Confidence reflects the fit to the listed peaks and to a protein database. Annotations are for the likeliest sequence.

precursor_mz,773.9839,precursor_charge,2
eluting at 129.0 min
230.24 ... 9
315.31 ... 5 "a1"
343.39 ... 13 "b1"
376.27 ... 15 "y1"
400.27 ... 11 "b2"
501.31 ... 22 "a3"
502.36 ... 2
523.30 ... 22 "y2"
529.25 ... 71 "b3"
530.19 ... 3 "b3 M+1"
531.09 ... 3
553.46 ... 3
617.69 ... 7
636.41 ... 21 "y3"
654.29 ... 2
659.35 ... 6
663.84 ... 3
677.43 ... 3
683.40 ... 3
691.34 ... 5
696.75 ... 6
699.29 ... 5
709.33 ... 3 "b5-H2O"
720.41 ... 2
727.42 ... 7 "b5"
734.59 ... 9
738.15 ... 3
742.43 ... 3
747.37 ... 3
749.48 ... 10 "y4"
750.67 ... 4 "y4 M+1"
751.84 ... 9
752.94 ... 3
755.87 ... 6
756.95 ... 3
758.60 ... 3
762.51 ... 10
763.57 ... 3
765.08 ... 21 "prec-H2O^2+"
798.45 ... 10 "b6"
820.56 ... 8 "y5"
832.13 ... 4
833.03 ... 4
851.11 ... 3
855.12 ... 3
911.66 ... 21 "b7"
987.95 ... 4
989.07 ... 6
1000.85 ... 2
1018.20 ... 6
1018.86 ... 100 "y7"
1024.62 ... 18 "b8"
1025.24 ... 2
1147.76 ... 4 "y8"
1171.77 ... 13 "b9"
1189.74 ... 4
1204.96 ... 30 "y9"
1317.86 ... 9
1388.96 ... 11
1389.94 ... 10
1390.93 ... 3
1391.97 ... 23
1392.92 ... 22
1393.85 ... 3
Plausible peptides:
1. (+229.16)-LGEPTALLFK(+229.16) (confidence 0.99)
Modified residues: a TMT 6/10/11-plex tag on the N-terminus and a TMT 6/10/11-plex tag on K10 | Formula: C68[13C]8H125N13[15N]2O18 | Bonds covered: 8 of 9 | Protein match: Nuclear export mediator factor NEMF (PAPYR_11165, A0ABQ8U9C9) | Residues: 492-501 | Species: Paratrimastix pyriformis | Neutral mass: 1545.953 Da | Order taken from the database: P4-T5

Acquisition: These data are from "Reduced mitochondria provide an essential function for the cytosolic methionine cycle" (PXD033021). Sample from Paratrimastix pyriformis. The protease here was trypsin. Instrument: Orbitrap Fusion; fragmentation: CID. MS2 resolution: low (0.5 m/z tolerance).